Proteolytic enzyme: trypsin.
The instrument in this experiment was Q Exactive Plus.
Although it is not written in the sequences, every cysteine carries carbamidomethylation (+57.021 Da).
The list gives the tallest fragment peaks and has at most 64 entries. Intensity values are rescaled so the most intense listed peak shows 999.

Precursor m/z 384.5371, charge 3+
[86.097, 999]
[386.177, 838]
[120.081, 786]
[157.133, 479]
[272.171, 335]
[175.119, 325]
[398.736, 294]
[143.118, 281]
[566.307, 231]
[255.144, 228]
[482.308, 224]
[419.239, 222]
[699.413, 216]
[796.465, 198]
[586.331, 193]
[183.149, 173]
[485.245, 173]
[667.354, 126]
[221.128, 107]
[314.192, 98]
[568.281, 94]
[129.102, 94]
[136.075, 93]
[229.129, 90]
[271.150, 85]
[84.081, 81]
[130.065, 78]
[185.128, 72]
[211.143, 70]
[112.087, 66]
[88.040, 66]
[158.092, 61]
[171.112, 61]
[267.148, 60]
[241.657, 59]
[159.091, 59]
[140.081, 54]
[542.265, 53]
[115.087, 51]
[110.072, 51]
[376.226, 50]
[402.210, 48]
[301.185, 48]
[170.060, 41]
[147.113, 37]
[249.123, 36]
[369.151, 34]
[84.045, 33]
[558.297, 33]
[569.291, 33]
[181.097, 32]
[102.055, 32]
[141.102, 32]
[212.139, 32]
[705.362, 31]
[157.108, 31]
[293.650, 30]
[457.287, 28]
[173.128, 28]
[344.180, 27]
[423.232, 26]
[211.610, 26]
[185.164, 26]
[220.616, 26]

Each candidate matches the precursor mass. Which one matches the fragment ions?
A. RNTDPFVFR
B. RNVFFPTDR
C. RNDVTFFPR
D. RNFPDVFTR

C, i.e. RNDVTFFPR.

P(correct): 99%
Fragment ions: immonium D = 88.040, immonium R-NH3 = 112.087, immonium F = 120.081, y1-H2O = 157.108, y1-NH3 = 158.092, y1 = 175.119, internal TF-CO = 221.128, internal TF = 249.123, y2-NH3 = 255.144, b2 = 271.150, y2 = 272.171, b5++ = 293.650, b3-NH3 = 369.151, b3 = 386.177, y3-NH3 = 402.210, y3 = 419.239, b4 = 485.245, y4 = 566.307, b5-H2O = 568.281, y5 = 667.354